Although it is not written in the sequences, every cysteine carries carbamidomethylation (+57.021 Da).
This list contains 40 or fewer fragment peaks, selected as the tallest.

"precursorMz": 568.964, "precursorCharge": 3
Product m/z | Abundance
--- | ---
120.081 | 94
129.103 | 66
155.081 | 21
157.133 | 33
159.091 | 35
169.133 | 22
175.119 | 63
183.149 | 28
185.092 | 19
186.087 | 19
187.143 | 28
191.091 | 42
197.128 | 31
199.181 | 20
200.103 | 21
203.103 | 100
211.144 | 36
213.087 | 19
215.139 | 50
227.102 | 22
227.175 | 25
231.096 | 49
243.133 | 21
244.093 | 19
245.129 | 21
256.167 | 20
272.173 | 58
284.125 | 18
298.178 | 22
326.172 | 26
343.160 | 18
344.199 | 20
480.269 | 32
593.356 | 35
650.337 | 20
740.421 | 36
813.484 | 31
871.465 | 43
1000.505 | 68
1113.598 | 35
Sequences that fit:
1) TEFTLLEMFLAHPR	0.99
Modified residues: none | Protein: Response regulator MprA (mprA2, A0ABY3Z0E0) | Protein positions: 171-184 | Organism: Streptomyces rimosus | Measured neutral mass: 1703.870 Da | Residues the ladder does not order: T1-E2, F3-L5, A11-H12
Marked peaks: 203.10 -> a2 | 120.08 -> immonium F | 1000.51 -> y8 | 175.12 -> y1 | 272.17 -> y2 | 215.14 -> internal-TL | 231.10 -> b2 | 871.47 -> y7 | 740.42 -> y6 | 1113.60 -> y9 | 593.36 -> y5 | 480.27 -> y4 | 197.13 -> internal-TL-H2O | 187.14 -> internal-TL-CO | 227.18 -> internal-LL | 243.13 -> internal-LE | 199.18 -> internal-LL-CO | 213.09 -> b2-H2O

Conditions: The biological source of the sample is Streptomyces rimosus subsp. rimosus. Digestion of the proteins employed trypsin. The peptides were measured on Q Exactive HF. Where isotope peaks gave a fragment's charge, it was converted to its singly charged m/z.